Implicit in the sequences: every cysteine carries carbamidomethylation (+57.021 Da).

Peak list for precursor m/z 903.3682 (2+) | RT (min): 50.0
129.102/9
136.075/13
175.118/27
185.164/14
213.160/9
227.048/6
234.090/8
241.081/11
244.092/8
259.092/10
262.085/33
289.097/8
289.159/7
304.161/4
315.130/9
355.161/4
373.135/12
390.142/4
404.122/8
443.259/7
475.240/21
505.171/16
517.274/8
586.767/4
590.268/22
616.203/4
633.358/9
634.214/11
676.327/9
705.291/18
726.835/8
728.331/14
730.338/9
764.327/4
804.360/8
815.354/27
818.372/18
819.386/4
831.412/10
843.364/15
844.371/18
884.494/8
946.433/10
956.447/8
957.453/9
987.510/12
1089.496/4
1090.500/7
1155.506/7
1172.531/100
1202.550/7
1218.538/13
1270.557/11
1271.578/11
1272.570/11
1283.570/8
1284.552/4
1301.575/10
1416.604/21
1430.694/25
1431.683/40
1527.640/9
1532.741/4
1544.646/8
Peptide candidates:
1) TCQDEPEQLDDWNR: 90%
Formula: C73H108N22O30S
Source protein: Nuclear mitotic apparatus protein 1 (NUMA1, Q14980)
Residues: 1906-1919
Measured neutral mass: 1804.722 Da
Assignments:
175.118 → y1
234.090 → a2
244.092 → int QD
262.085 → b2
289.097 → int CQ
289.159 → y2
355.161 → int PEQ
373.135 → int QDE
390.142 → b3
404.122 → int CQD
475.240 → y3
505.171 → b4
586.767 → y9^2
590.268 → y4
616.203 → b5-18
634.214 → b5
705.291 → y5
764.327 → y12-17^2
818.372 → y6
946.433 → y7
1155.506 → y9-17
1172.531 → y9
1283.570 → y10-18
1284.552 → y10-17
1301.575 → y10
1416.604 → y11
1527.640 → y12-17
1544.646 → y12

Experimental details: The origin of the sample is Homo sapiens. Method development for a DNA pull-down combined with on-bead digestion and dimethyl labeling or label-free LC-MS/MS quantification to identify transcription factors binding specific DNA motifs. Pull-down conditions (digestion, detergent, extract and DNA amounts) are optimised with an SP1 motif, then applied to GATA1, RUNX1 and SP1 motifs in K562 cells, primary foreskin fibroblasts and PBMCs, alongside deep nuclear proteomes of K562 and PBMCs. Sample details: strain: K562; treatment: none (nuclear proteome); extract: nuclear extract, FASP digest; method: label-free, SAX fractionation; fraction: SAX pH 3. How were the ions fragmented? By HCD.